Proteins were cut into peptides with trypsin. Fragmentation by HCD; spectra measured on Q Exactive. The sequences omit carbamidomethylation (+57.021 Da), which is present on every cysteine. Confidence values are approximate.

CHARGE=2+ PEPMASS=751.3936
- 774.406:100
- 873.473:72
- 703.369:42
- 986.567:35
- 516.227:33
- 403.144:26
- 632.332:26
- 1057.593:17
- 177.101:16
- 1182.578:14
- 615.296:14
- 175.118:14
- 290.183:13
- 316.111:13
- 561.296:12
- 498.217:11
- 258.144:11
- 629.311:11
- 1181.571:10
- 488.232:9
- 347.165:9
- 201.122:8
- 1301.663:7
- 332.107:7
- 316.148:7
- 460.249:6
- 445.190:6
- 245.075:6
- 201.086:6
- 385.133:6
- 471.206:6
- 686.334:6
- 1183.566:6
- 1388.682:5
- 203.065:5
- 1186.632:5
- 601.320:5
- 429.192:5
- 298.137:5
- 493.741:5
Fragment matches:
774.406,y8
873.473,y9
703.369,y7
516.227,b5
403.144,SDEA internal
632.332,y6
1057.593,y11
175.118,y1
316.111,DEA internal
561.296,y5
498.217,b5-H2O
629.311,b6
488.232,a5
347.165,y3
201.122,b2
1301.663,y13
332.107,SDE internal
316.148,b3
460.249,y4
445.190,b4
245.075,DE internal
201.086,EA internal
1388.682,y14
203.065,SD internal
1186.632,y12
429.192,DEAL internal
298.137,b3-H2O
Proposed peptide: ISDEALVAAATLGDR
Estimated probability: 99%
Alternative assignments: none close
Error: -3.8 ppm
Stretches of unproven order: G13-D14